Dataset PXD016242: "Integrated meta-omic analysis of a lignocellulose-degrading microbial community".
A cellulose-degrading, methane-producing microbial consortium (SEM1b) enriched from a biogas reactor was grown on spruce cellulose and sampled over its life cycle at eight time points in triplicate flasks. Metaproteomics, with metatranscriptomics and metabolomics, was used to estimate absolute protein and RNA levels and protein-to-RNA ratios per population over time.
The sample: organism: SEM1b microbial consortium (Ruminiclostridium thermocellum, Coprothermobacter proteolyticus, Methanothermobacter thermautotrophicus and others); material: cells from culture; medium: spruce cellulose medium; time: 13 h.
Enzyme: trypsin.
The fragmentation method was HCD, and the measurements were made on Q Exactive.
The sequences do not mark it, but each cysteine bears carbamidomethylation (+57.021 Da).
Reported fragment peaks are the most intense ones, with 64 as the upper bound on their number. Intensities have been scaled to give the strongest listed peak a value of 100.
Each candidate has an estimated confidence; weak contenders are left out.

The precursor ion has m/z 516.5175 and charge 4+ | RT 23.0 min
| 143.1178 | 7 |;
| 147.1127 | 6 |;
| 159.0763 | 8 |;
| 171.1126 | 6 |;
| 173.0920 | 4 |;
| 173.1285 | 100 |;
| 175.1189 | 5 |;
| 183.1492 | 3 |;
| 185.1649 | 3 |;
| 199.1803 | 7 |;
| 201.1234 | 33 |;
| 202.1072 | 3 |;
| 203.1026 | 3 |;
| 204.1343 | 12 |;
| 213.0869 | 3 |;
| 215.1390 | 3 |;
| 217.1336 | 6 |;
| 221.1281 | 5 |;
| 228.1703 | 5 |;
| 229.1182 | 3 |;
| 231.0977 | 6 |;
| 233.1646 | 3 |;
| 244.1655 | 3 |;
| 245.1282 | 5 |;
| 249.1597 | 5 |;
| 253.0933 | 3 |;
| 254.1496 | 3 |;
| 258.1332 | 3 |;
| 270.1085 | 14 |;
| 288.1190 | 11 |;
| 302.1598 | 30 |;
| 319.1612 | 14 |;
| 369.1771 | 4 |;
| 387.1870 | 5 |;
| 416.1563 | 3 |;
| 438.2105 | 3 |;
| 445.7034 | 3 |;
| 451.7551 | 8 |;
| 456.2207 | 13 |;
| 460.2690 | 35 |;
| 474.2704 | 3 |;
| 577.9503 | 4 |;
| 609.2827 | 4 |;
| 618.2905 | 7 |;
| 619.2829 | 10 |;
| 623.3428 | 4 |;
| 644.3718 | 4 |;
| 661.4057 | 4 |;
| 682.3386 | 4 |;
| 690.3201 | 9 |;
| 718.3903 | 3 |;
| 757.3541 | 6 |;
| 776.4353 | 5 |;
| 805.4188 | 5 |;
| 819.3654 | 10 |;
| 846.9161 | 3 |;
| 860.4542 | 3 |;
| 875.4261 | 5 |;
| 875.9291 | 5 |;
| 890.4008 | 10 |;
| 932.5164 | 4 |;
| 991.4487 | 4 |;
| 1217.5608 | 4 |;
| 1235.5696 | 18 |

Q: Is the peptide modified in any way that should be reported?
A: Yes, as follows: deamidation on N17.

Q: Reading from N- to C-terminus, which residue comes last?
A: K = lysine.

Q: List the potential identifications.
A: SLIGTEVKPFTAEAYHN[+0.9840]GK
Confidence in the match: firm, 99%

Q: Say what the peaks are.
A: int. IG-CO 143.1178; y1 147.1127; int. GT 159.0763; int. IG 171.1126; int. TA 173.0920; a2 173.1285; b2 201.1234; int. TE-CO 203.1026; y2 204.1343; int. TE-H2O 213.0869; int. PF-CO 217.1336; int. VK 228.1703; int. EV 229.1182; int. TE 231.0977; int. PF 245.1282; int. HN[+0.9840] 253.0933; int. GTE-H2O 270.1085; int. GTE 288.1190; y3 319.1612; int. GTEV 387.1870; int. YHN[+0.9840] 416.1563; y4-H2O 438.2105; y8(2+) 445.7034; y4 456.2207; int. KPFT 474.2704; y11-H2O(2+) 609.2827; y11(2+) 618.2905; y5 619.2829; y12(2+) 682.3386; y6 690.3201; y7 819.3654; y15(2+) 846.9161; y16(2+) 875.4261; y16(2+)+i 875.9291; y8 890.4008; y9 991.4487; y11-H2O 1217.5608; y11 1235.5696

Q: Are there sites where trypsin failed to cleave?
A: Missed cleavages: none.

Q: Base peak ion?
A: For m/z 173.1285, the assignment is a2: the first 2 residues (SL), charge 1+, minus CO.

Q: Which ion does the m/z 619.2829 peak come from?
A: m/z 619.2829 is y5: the last 5 residues (YHNGK), charge 1+.

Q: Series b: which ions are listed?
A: b2.